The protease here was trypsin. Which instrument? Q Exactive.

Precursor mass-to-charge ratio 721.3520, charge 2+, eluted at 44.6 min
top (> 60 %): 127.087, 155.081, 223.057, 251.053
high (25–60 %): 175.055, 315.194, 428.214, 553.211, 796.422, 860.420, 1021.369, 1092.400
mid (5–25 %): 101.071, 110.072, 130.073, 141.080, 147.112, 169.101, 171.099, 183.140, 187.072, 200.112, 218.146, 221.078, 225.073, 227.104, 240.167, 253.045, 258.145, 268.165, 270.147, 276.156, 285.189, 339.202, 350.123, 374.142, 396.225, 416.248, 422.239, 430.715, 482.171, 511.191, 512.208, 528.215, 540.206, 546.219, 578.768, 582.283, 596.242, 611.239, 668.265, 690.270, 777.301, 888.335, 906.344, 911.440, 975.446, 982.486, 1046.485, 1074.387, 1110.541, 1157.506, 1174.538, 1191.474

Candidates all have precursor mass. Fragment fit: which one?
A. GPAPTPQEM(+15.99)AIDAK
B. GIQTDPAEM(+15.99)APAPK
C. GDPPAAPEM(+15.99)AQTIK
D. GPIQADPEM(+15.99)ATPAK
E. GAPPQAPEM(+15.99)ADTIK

Answer: D
b and y ions matched to peaks: 3 for A, 1 for B, 1 for C, 12 for D and 1 for E.

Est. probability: 0.99
Peak assignments: 155.081 = b2, 127.087 = a2, 860.420 = y8, 428.214 = internal-IQAD, 796.422 = y8-CH4SO, 147.112 = y1, 1046.485 = y10, 240.167 = a3, 268.165 = b3, 982.486 = y10-CH4SO, 270.147 = internal-ATP, 546.219 = internal-PEM(+15.99)AT, 975.446 = y9, 911.440 = y9-CH4SO, 339.202 = internal-PIQ, 1157.506 = y11-NH3, 1110.541 = y11-CH4SO, 1174.538 = y11, 101.071 = imm(Q), 416.248 = y4, 396.225 = b4, 218.146 = y2, 582.283 = b6, 430.715 = y8²⁺, 578.768 = y11-H2O²⁺
Likely co-fragmented peptide: TC(+45.99)VADESHAGC(+45.99)EK (2+), giving 251.053 = b2, 276.156 = y2, 350.123 = b3, 482.171 = y4, 553.211 = y5, 690.270 = y6, 777.301 = y7, 906.344 = y8, 1021.369 = y9, 1092.400 = y10, 1191.474 = y11